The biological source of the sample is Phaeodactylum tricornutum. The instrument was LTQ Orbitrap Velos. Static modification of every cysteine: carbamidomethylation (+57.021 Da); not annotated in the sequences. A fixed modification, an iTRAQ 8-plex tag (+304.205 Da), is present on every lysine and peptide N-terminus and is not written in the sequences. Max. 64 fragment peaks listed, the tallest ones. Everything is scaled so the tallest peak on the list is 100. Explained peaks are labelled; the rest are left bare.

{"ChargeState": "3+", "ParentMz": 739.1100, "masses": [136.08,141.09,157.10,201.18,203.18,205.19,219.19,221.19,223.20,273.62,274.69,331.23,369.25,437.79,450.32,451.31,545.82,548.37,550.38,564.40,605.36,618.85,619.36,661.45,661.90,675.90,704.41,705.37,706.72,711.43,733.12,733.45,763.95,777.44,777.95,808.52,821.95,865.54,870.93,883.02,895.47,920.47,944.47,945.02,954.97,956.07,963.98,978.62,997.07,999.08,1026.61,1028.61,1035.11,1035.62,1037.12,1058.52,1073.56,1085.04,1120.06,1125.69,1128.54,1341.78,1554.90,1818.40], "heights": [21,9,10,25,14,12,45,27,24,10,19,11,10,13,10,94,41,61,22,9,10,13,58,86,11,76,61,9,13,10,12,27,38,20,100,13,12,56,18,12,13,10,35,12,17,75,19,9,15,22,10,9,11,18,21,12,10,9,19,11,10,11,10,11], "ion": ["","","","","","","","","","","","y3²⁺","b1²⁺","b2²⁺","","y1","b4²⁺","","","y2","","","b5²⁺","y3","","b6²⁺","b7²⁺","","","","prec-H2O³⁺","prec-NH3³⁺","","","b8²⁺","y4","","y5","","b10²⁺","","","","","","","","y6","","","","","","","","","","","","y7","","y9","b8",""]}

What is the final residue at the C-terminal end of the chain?
Lysine (K).

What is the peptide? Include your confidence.
KHSEFIGFPIK
Chance of being right: 0.99

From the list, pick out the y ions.
y1, y2, y3, y4, y5, y6, y7 and y9.

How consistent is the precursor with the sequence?
Against the calculated m/z of 739.1170, the error is -9.5 ppm.